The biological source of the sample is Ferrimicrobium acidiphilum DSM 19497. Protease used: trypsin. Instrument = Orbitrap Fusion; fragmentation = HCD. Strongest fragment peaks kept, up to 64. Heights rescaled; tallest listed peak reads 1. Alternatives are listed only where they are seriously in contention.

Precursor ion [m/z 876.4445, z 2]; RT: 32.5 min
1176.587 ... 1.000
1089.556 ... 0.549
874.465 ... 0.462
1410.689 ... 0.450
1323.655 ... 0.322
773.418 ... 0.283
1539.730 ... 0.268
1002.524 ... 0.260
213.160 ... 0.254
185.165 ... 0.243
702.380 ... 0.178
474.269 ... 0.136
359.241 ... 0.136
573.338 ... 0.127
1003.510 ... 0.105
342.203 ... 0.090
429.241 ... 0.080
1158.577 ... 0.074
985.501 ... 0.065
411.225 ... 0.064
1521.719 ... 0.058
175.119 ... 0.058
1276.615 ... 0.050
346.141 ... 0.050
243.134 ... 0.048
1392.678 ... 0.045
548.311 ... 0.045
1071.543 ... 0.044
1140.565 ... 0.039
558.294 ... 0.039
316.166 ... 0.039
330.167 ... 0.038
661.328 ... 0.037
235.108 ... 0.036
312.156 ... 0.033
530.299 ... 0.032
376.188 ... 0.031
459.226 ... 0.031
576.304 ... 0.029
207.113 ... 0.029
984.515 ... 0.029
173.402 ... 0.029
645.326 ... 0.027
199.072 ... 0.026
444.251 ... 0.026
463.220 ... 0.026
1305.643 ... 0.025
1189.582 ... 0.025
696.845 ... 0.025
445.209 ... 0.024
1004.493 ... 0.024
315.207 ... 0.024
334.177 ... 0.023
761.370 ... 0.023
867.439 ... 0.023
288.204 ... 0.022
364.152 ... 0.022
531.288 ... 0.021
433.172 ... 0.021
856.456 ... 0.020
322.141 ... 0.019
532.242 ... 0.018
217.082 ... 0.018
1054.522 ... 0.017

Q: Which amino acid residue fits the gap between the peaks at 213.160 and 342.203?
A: A difference of 129.043 is observed; it matches glutamate (E), residue mass 129.043.

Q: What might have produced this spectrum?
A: VLESFSSQTAEVDALR, probability 0.99

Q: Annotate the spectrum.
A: y1 (175.119), y2 (288.204), y3 (359.241), y4 (474.269), y5 (573.338), y6 (702.380), y7 (773.418), y8 (874.465), y9 (1002.524), y10 (1089.556), y11 (1176.587), y12 (1323.655), y13 (1410.689), y14 (1539.730), b2 (213.160), b3 (342.203), b5 (576.304), y8-H2O (856.456), y9-H2O (984.515), y9-NH3 (985.501), y10-H2O (1071.543), y11-H2O (1158.577), y12-H2O (1305.643), y13-H2O (1392.678), y13-H2O++ (696.845), y14-H2O (1521.719), y14-H2O++ (761.370), b4-H2O (411.225), b5-H2O (558.294), b6-H2O (645.326), a2 (185.165), a5 (548.311), precursor-H2O++ (867.439), internal ES-H2O (199.072), internal SF-CO (207.113), internal ES (217.082), internal SF (235.108), internal LE (243.134), internal LES-H2O (312.156), internal SFS (322.141), internal LES (330.167), internal ESF-H2O (346.141), internal ESF (364.152)